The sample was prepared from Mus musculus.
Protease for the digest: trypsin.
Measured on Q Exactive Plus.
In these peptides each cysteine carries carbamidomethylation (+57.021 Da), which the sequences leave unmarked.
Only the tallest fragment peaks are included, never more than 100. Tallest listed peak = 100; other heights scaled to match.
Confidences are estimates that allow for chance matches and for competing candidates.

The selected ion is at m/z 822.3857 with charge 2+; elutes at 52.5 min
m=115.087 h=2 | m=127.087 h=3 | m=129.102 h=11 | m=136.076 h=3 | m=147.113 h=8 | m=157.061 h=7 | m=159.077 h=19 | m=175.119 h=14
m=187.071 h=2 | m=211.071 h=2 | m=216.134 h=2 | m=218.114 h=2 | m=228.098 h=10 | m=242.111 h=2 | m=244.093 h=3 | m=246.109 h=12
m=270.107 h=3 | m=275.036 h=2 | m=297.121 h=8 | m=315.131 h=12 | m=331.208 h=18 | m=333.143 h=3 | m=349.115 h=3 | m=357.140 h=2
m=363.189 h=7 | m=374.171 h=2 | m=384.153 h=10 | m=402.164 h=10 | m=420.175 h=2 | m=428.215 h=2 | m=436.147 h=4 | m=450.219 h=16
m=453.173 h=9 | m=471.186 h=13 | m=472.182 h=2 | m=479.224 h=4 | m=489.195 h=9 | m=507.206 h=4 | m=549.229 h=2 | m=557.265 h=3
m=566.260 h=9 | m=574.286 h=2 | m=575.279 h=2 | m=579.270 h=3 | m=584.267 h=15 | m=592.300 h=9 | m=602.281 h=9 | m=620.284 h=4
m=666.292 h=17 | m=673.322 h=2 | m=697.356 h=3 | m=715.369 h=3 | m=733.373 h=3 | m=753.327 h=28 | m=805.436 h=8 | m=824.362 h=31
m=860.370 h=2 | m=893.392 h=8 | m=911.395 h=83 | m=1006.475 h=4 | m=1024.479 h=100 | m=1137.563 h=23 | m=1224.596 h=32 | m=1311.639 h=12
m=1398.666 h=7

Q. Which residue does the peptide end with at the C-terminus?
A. K, lysine.

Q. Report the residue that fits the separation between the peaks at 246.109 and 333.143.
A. Delta = 87.034; match: serine (S) (residue mass 87.032).

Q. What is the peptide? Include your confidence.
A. TGSSSSILSASSESSEK
Assignment confidence: very strong, 99%

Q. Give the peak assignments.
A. {"1024.479": "y(10)", "911.395": "y(9)", "1224.596": "y(12)", "824.362": "y(8)", "753.327": "y(7)", "1137.563": "y(11)", "159.077": "b(2)", "666.292": "y(6)", "450.219": "y(4)", "1311.639": "y(13)", "315.131": "b(4)-H2O", "246.109": "b(3)", "129.102": "y(1)-H2O", "402.164": "b(5)-H2O", "228.098": "b(3)-H2O", "489.195": "b(6)-H2O", "602.281": "b(7)-H2O", "893.392": "y(9)-H2O", "147.113": "y(1)", "363.189": "y(3)", "1398.666": "y(14)", "620.284": "b(7)", "1006.475": "y(10)-H2O", "507.206": "b(6)", "579.270": "y(5)", "733.373": "b(8)", "333.143": "b(4)", "715.369": "b(8)-H2O", "420.175": "b(5)", "218.114": "a(3)"}